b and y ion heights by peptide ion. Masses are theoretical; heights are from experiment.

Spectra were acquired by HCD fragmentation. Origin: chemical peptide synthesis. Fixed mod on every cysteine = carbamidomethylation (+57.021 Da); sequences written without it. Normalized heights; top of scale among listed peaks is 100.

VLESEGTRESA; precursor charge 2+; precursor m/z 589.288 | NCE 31
177.087   3 = y2
213.160   41 = b2
342.202   6 = b3
429.234   2 = b4
462.231   4 = y4
539.754   2 = y10 2+
563.278   4 = y5
620.300   33 = y6
749.342   16 = y7
836.374   66 = y8
965.417   100 = y9
1001.490   2 = b9
1078.501   15 = y10

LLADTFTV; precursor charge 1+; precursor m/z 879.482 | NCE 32
219.134   46 = y2
227.175   100 = b2
298.213   32 = b3
366.202   11 = y3
413.239   53 = b4
514.287   35 = b5
661.356   14 = b6
762.403   8 = b7

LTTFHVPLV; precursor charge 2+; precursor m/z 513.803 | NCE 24
118.086   89 = y1
215.139   100 = b2
231.170   22 = y2
328.223   84 = y3
350.195   9 = b6 2+
398.721   58 = b7 2+
406.737   10 = y7 2+
427.292   13 = y4
455.263   64 = b8 2+
457.261   10 = y8 2+
564.350   7 = y5
600.314   17 = b5
699.382   82 = b6
711.419   11 = y6
796.435   32 = b7
812.466   90 = y7
909.519   96 = b8
913.514   35 = y8

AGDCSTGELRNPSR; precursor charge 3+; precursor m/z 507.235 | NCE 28
129.066   12 = b2
175.119   2 = y1
244.093   13 = b3
315.178   1 = y5 2+
359.204   2 = y3
371.720   11 = y6 2+
404.123   3 = b4
436.241   1 = y7 2+
464.752   19 = y8 2+
473.247   1 = y4
515.275   37 = y9 2+
558.791   100 = y10 2+
638.807   74 = y11 2+
696.320   52 = y12 2+
724.831   56 = y13 2+